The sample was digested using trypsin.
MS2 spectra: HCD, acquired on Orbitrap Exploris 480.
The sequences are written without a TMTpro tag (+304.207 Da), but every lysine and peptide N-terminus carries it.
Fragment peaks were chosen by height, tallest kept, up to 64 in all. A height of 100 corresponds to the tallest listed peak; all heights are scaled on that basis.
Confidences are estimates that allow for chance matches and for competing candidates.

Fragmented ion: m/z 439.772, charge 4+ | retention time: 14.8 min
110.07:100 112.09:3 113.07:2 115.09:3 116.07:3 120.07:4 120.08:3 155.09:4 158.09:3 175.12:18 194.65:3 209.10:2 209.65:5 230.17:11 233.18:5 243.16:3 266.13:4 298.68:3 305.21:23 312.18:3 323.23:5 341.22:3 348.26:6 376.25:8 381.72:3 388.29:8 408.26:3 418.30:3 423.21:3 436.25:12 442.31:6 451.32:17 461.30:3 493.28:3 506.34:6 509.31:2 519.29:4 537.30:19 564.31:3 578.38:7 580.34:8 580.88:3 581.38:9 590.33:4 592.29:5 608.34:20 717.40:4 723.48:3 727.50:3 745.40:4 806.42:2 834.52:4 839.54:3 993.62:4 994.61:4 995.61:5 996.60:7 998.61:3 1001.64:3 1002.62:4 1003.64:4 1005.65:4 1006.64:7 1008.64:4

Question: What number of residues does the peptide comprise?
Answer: The peptide has 7 residues.

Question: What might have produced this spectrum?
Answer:
  MTAHQKK - confident

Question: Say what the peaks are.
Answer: 110.07 H immonium, 209.10 int. AH, 266.13 int. HQ, 305.21 tag ion, 408.26 a1+, 436.25 b1+, 442.31 y2++, 451.32 y1+, 506.34 y3++, 509.31 a2+, 519.29 b2-H2O+, 537.30 b2+, 580.34 a3+, 590.33 b3-H2O+, 608.34 b3+, 717.40 a4+, 745.40 b4+

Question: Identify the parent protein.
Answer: FK506-binding protein 15 (FKBP15, Q5T1M5), residues 659 to 665.